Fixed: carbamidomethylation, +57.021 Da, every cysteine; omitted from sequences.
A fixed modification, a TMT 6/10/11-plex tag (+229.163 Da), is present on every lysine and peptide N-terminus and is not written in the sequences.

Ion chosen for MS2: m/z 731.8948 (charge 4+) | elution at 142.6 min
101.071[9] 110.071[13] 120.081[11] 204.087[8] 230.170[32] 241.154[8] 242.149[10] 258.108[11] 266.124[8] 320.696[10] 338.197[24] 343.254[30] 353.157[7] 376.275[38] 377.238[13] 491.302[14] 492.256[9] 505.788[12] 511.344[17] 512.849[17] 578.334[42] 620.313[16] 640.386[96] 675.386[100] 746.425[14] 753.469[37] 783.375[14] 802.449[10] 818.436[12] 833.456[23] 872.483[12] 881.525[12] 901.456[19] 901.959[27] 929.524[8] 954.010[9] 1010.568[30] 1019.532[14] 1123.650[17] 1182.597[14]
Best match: LPAELQELPGLSHQYWSAPSDK (near certain)
Molecular formula: C128[13C]8H208N30[15N]2O39
Calculated mass: 2923.5486 Da
Precursor mass error: +0.5 ppm
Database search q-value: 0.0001
Protein match: DNA-(apurinic or apyrimidinic site) endonuclease (APEX1, A0ABI7XEN7)
Location: 218-239
Protein's organism: Felis catus
Matched peaks:
101.071[9](Imm-Q) 110.071[13](Imm-H) 120.081[11](none) 204.087[8](none) 230.170[32](whole tag) 241.154[8](none) 242.149[10](int. LQ) 258.108[11](int. QE) 266.124[8](int. HQ) 320.696[10](none) 338.197[24](y4++) 343.254[30](b1) 353.157[7](int. SHQ) 376.275[38](y1) 377.238[13](none) 491.302[14](y2) 492.256[9](int. PGLSH) 505.788[12](none) 511.344[17](b3) 512.849[17](none) 578.334[42](y3) 620.313[16](int. PGLSHQ) 640.386[96](b4) 675.386[100](y4) 746.425[14](y5) 753.469[37](b5) 783.375[14](none) 802.449[10](none) 818.436[12](none) 833.456[23](y6) 872.483[12](none) 881.525[12](b6) 901.456[19](y14++) 901.959[27](y14++ isotope) 929.524[8](none) 954.010[9](none) 1010.568[30](b7) 1019.532[14](y7) 1123.650[17](b8) 1182.597[14](y8)

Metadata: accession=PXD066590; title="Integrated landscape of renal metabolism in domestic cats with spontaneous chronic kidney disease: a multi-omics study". Species: Felis catus. Recorded for this sample: material: kidney medulla. Protease used: trypsin. Acquisition was done on Orbitrap Fusion Lumos.